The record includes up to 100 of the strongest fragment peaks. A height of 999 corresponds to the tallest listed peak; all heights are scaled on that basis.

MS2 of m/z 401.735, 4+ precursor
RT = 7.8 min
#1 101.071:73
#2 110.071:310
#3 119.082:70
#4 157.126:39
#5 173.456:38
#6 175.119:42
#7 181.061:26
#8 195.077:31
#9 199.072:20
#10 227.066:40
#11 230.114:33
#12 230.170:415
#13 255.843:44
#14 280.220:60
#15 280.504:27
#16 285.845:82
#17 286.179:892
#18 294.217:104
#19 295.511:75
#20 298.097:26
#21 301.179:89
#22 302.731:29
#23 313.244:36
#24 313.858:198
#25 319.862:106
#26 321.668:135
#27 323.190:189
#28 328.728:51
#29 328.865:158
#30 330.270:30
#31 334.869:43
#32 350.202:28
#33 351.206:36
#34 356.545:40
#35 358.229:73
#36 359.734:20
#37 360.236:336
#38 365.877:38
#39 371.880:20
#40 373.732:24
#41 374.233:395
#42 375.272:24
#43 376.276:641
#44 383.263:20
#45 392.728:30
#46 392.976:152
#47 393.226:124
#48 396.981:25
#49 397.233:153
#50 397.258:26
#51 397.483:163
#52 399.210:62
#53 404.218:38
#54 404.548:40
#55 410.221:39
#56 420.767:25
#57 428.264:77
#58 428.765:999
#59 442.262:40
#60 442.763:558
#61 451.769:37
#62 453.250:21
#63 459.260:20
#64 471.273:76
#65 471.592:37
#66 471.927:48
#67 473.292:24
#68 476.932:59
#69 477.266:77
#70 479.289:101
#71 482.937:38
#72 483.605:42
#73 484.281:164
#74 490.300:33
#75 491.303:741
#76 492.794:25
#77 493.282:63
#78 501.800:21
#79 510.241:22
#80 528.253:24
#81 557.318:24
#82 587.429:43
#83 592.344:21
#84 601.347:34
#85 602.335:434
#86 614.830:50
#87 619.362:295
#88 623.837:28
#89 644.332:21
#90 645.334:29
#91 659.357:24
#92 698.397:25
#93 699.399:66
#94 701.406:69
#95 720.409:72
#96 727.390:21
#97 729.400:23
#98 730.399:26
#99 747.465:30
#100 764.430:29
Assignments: y1+ +K(+229.16) (376.276) | y2+ +D (491.303) | y3+ +Q (619.362) | y4+ +T (720.409) | b1+ +(+229.16)-K(+229.16) (587.429) | b1++ (294.217) | b2+ +C(+57.02) (747.465) | b2++ (374.233) | b3++ +H (442.763) | b3+++ (295.511) | b4++ +T (493.282) | b5++ +Q (557.318) | b5+++ (371.880) | b6++ +D (614.830) | b6+++ (410.221) | y2-H2O+ (473.292) | y3-H2O+ (601.347) | y3-NH3+ (602.335) | y3-H2O++ (301.179) | b4-H2O++ (484.281) | p-H2O++++ (397.233) | p-NH3++++ (397.483) | TQ internal (230.114) | C(+57.02)H internal (298.097) | Q immonium (101.071) | H immonium (110.071) | cleaved tag (230.170)
Assignment: (+229.16)-K(+229.16)C(+57.02)HTQDK(+229.16)
Est. probability: 0.99
Mods: a TMT 6/10/11-plex tag on the N-terminus, a TMT 6/10/11-plex tag on K1, carbamidomethylation on C2 and a TMT 6/10/11-plex tag on K7; Elemental formula: C60[13C]12H121N16[15N]3O19S; Matched intensity: 47%; Bonds covered: 6 of 6; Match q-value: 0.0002; From protein: Spermatogenesis-associated protein 6 (SPATA6, Q9NWH7); Protein's organism: Homo sapiens; Observed mass: 1602.911 Da; Residues whose order the peaks leave open: none

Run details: The origin of the sample is Homo sapiens. Conditions of this sample: material: sperm from semen; clinical group: normal. Protease used: trypsin. Mass spectrometer: Orbitrap Fusion. Fragmentation method: HCD.